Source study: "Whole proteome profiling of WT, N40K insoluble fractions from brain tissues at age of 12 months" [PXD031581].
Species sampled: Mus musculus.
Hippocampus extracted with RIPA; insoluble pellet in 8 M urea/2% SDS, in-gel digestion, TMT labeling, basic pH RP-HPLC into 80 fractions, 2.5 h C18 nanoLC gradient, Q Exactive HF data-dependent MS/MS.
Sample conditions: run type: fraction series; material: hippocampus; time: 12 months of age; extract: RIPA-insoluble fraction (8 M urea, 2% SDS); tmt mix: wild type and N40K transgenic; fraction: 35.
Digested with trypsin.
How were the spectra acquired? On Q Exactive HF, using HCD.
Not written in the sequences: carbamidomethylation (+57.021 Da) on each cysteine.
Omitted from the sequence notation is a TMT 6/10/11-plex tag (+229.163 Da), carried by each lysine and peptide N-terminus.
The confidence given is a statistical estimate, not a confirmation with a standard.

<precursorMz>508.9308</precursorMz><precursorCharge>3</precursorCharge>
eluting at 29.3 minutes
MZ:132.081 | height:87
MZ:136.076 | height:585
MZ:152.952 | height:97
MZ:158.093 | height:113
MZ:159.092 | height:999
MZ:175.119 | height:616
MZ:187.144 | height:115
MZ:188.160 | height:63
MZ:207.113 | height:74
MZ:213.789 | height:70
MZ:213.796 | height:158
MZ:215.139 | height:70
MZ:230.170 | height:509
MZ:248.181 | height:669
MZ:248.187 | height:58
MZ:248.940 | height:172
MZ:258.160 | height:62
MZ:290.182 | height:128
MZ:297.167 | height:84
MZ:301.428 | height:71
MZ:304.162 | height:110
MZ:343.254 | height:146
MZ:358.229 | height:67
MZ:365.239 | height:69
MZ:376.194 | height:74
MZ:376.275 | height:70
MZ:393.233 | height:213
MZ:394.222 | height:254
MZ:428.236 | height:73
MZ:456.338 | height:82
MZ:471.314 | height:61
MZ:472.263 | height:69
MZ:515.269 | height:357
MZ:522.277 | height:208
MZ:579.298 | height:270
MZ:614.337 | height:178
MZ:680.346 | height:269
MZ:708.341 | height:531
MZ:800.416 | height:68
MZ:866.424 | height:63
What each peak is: immonium Y 136.076; y1-17 158.093; immonium W 159.092; y1 175.119; tag ion 230.170; a1 365.239; b1 393.233; y3-17 428.236; y4-17 515.269; b2 522.277; b3 579.298; y5-17 614.337; a4 680.346; b4 708.341; y6-17 800.416
ID: YEGEWVSNRR - 99%
Modifications: only the fixed ones; Formula: C64[13C]4H102N19[15N]O20; Intensity explained: 63%; Bond coverage: 5 of 9; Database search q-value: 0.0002; Source protein: Junctophilin-3 (Jph3, Q9ET77); Residues: 311-320; Order taken from the database: W5-R9